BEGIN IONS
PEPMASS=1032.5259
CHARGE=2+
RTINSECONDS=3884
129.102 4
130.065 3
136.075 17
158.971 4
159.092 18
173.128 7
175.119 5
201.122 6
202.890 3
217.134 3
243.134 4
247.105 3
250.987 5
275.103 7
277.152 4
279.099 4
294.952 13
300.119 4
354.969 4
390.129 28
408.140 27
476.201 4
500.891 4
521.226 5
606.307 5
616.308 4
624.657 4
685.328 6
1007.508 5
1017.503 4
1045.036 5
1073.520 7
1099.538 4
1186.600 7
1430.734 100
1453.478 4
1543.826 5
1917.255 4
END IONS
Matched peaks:
m/z 175.119: y1 +R
m/z 685.328: y5
m/z 1073.520: y9
m/z 1186.600: y10 +L
m/z 1430.734: y12 +PF
m/z 1543.826: y13 +L
m/z 408.140: b3 +EYD
m/z 521.226: b4 +L
m/z 275.103: b2-18
m/z 390.129: b3-18
m/z 616.308: b5-18
m/z 173.128: internal LS-28
m/z 201.122: internal LS
m/z 279.099: internal YD
m/z 136.075: Y immonium
Putative peptide: EYDLLPFLSSTISPYYR
Match probability: 90%
Competing matches: -
PTMs: none; Elemental formula: C98H142N20O29; Calculated mass: 2063.0252 Da; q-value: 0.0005; Source protein: Alpha-crystallin A chain (CRYAA, P02489); Protein's organism: Homo sapiens; Neutral mass: 2063.037 Da; Termini: one end was not made by the enzyme

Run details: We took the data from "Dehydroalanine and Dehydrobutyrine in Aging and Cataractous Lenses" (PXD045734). Species of origin: Homo sapiens. Proteins were cut into peptides with trypsin. The spectra come from Q Exactive, and fragmentation was by HCD.